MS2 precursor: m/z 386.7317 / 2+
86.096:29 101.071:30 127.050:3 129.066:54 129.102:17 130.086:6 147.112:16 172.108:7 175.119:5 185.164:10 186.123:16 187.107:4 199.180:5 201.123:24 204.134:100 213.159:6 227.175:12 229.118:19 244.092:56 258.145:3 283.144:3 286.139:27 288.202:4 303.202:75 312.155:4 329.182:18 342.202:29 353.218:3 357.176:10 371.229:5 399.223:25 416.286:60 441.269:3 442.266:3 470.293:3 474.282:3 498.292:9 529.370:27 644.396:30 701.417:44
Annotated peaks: 147.112 (y1) | 204.134 (y2) | 303.202 (y3) | 416.286 (y4) | 529.370 (y5) | 644.396 (y6) | 701.417 (y7) | 129.066 (b2) | 244.092 (b3) | 357.176 (b4) | 129.102 (y1-H2O) | 130.086 (y1-NH3) | 186.123 (y2-H2O) | 187.107 (y2-NH3) | 101.071 (a2) | 329.182 (a4) | 185.164 (int LV-CO) | 199.180 (int IL-CO) | 201.123 (int DI-CO) | 213.159 (int LV) | 227.175 (int IL) | 229.118 (int DI) | 286.139 (int GDI) | 342.202 (int DIL) | 399.223 (int GDIL) | 441.269 (int DILV) | 86.096 (immonium L/I)
ID: AGDILVGK (0.99)
PTMs: none
Chemical formula: C34H61N9O11
Error: -0.3 ppm
Order not shown by the fragments: none

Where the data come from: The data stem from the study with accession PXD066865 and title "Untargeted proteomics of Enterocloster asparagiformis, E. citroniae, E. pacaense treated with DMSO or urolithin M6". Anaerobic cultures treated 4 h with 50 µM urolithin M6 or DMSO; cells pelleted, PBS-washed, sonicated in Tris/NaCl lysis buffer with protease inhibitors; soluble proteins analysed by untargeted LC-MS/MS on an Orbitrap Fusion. Experimental condition: material: cell lysate; treatment: vehicle (DMSO); time: 4 h. Enzymatic digestion was performed using trypsin. Spectra from Orbitrap Fusion.